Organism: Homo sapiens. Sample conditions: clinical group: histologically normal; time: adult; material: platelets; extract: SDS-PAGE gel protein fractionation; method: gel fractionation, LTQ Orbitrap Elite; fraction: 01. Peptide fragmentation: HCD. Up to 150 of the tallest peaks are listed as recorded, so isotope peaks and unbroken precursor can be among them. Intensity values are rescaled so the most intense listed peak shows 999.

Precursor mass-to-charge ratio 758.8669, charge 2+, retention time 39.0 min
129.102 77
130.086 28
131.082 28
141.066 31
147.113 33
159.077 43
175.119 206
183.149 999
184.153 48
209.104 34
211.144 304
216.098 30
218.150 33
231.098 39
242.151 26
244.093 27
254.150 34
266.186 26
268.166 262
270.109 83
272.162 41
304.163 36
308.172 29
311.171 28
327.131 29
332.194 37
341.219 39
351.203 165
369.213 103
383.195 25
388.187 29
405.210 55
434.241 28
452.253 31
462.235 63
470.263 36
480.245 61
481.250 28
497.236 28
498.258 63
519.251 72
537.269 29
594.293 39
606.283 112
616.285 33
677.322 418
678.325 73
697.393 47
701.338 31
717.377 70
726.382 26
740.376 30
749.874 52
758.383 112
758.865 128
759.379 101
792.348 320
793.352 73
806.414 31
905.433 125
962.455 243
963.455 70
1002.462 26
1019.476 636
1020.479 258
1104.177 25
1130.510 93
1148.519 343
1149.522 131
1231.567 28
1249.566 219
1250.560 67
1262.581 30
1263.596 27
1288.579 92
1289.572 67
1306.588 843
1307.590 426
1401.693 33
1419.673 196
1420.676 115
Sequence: PLGTEGGLDASNTER, 99%
Monoisotopic mass: 1515.7165 Da | Share of listed intensity explained: 86% | Organism: Homo sapiens | Measured neutral mass: 1515.719 Da
Peak annotations: 183.149 is a2+; 1306.588 is y13+; 1019.476 is y10+; 1307.590 is y13+ 13C; 677.322 is y6+; 1148.519 is y11+; 792.348 is y7+; 211.144 is b2+; 268.166 is b3+; 1020.479 is y10+ 13C; 962.455 is y9+; 1249.566 is y12+; 175.119 is y1+; 1419.673 is y14+; 351.203 is b4-H2O+; 1149.522 is y11+ 13C; 758.865 is p++; 905.433 is y8+; 1420.676 is y14+ 13C; 606.283 is y5+; 369.213 is b4+; 1130.510 is y11-H2O+; 1288.579 is y13-H2O+; 678.325 is y6+ 13C; 793.352 is y7+ 13C; 519.251 is y4+; 963.455 is y9+ 13C; 1289.572 is y13-H2O+ 13C; 1250.560 is y12+ 13C; 498.258 is b5+; 480.245 is b5-H2O+; 405.210 is y3+; 184.153 is a2+ 13C; 159.077 is int(GT); 272.162 is int(LGT); 341.219 is a4+; 594.293 is b7-H2O+; 231.098 is int(TE); 470.263 is a5+; 304.163 is y2+; 254.150 is int(LGT-H2O); 616.285 is y12-H2O++; 701.338 is y14-H2O++; 141.066 is int(GT-H2O); 216.098 is int(NT); 537.269 is b6-H2O+; 388.187 is y3-NH3+; 1231.567 is y12-H2O+; 131.082 is int(GT-CO); 481.250 is b5-H2O+ 13C; 244.093 is int(EGG)